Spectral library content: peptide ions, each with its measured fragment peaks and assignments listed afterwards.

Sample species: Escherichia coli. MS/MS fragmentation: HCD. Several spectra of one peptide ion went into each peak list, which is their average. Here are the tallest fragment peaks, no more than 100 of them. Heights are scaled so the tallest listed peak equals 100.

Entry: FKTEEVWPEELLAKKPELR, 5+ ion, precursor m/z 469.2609
169.077 5
169.135 6
170.061 30
173.130 3
175.120 19 y1
183.114 5
183.151 9
185.130 4 LA internal
185.166 6
186.126 3
187.088 22
187.107 4
187.146 7
197.130 6
199.109 26 PE-CO internal
199.182 5 LL-CO internal
200.141 14 AK internal
201.125 8 EV-CO internal
203.104 4 TE-CO internal
207.114 4
211.145 5
213.089 3 TE-H2O internal
213.161 4
215.141 9 EL-CO internal
217.136 4
223.157 4
226.121 6
227.104 30 PE internal
227.177 4 LL internal
229.120 4 EV internal
229.156 9
231.099 11 TE internal
233.166 4
240.136 4
241.083 3 EE-H2O internal
242.152 4
243.136 9 EL internal
244.133 6
251.152 5
257.199 6 KK internal
257.655 11 y4²⁺
259.094 8 EE internal
276.173 11 b2
286.155 3 VW internal
288.205 39 y2
313.191 5 y5-NH3²⁺
321.703 10 y5²⁺
328.237 3 AKK internal
353.631 5
353.695 4
356.148 26 PEE internal
356.220 4 ELL internal
356.466 14
356.716 11
360.143 15 TEE internal
372.179 7 EEL internal
385.750 6 y6²⁺
398.730 4
417.248 5 y3
421.271 16 y7²⁺
436.597 4
441.241 5
455.277 10
459.211 10 TEEV internal
461.282 7
474.952 100 y12³⁺
477.812 14 y8²⁺
488.245 5 KTEE internal
497.276 4 y4-NH3
514.303 100 y4
516.235 5
531.303 8
534.355 11 y9²⁺
554.325 6
582.316 8 PEELL internal
587.310 7
589.870 6 y10-H2O²⁺
597.293 4
598.876 26 y10²⁺
615.302 6
617.298 8 b5-H2O
625.365 5 y5-NH3
635.308 18 b5
642.399 30 y5
653.360 8 PEELLA internal
654.386 8
663.398 34 y11²⁺
696.291 6
706.382 6 a6
711.925 24 y12²⁺
712.425 25 y12²⁺ isotope
716.366 11 b6-H2O
734.377 35 b6
770.495 14 y6
841.532 17 y7
920.459 4 b7
954.617 7 y8
Reliability: very strong